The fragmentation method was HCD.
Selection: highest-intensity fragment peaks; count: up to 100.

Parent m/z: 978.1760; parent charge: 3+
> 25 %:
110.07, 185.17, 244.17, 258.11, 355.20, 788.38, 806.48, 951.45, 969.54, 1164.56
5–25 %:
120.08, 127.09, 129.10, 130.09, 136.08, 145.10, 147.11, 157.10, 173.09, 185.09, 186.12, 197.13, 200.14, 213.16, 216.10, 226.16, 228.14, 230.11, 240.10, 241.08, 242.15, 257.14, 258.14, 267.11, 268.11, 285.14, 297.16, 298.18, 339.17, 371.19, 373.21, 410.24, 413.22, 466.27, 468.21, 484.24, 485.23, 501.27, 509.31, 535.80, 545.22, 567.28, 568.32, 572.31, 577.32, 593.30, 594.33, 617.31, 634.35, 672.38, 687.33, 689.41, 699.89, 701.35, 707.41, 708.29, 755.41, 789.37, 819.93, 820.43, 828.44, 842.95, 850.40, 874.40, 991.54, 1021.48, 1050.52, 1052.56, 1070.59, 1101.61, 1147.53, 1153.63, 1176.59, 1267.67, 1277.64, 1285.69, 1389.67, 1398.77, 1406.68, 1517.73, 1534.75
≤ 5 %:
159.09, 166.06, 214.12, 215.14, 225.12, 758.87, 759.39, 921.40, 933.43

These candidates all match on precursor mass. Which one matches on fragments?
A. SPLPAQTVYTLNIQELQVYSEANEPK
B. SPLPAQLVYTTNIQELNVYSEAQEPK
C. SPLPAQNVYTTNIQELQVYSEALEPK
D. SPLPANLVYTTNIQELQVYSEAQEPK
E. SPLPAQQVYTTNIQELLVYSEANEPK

Option B: SPLPAQLVYTTNIQELNVYSEAQEPK. Matched b and y ions by option: 14 for A, 23 for B, 7 for C, 12 for D and 8 for E.

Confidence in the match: 99%
Matched peaks: 147.11 is y1; 244.17 is y2; 373.21 is y3; 501.27 is y4; 572.31 is y5; 701.35 is y6; 788.38 is y7; 951.45 is y8; 1050.52 is y9; 1164.56 is y10; 1277.64 is y11; 1406.68 is y12; 1534.75 is y13; 185.09 is b2; 298.18 is b3; 466.27 is b5; 594.33 is b6; 707.41 is b7; 806.48 is b8; 969.54 is b9; 1070.59 is b10; 1285.69 is b12; 1398.77 is b13; 129.10 is y1-H2O; 130.09 is y1-NH3; 226.16 is y2-H2O; 355.20 is y3-H2O; 484.24 is y4-NH3; 933.43 is y8-H2O; 1147.53 is y10-NH3; 1389.67 is y12-NH3; 1517.73 is y13-NH3; 758.87 is y13-H2O++; 689.41 is b7-H2O; 1153.63 is b11-H2O; 1267.67 is b12-H2O; 157.10 is a2; 185.17 is internal LV-CO; 186.12 is internal NV-CO; 200.14 is internal NI-CO; 213.16 is internal LV; 214.12 is internal NV; 216.10 is internal TN; 228.14 is internal NI; 230.11 is internal QE-CO; 240.10 is internal QE-H2O; 242.15 is internal QL; 258.11 is internal QE; 297.16 is internal PAQ; 371.19 is internal IQE; 410.24 is internal LPAQ; 509.31 is internal PAQLV; 672.38 is internal PAQLVY; 136.08 is immonium Y